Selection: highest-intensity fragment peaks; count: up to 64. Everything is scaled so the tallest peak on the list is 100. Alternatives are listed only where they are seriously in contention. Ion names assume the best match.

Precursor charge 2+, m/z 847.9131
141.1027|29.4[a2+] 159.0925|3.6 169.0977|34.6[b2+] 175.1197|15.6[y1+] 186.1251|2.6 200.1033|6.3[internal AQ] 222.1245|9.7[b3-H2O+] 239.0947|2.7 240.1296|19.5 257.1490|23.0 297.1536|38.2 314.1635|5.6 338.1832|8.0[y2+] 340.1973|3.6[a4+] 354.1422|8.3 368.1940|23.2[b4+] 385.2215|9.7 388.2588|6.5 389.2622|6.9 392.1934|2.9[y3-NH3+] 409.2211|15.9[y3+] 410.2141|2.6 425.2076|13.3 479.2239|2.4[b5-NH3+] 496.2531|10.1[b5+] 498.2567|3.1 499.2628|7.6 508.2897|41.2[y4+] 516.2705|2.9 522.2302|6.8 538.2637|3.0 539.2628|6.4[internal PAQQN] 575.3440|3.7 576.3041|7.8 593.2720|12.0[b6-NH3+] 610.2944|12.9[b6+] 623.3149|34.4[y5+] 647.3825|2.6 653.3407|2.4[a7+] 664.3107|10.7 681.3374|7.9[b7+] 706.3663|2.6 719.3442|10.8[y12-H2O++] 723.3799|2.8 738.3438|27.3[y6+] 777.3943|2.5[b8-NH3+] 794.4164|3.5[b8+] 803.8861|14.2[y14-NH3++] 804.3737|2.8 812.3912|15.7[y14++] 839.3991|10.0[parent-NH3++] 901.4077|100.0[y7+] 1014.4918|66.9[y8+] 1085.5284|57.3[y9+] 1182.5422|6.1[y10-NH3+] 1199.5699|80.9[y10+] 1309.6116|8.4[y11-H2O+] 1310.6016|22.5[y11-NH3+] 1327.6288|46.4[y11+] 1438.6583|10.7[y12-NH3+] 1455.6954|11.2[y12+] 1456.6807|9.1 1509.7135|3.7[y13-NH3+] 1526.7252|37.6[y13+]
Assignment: APAQQNAIYDDVAYR
Match probability: 99%
Modifications: none; Precursor mass error: +3.3 ppm; Matched intensity: 80%; Backbone bonds with an ion: 14 of 14; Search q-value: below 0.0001; Taxon: Brucella abortus; Residues whose order the peaks leave open: none

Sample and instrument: The sample was obtained from Brucella abortus. Protease used: trypsin. For these measurements the instrument was Q Exactive.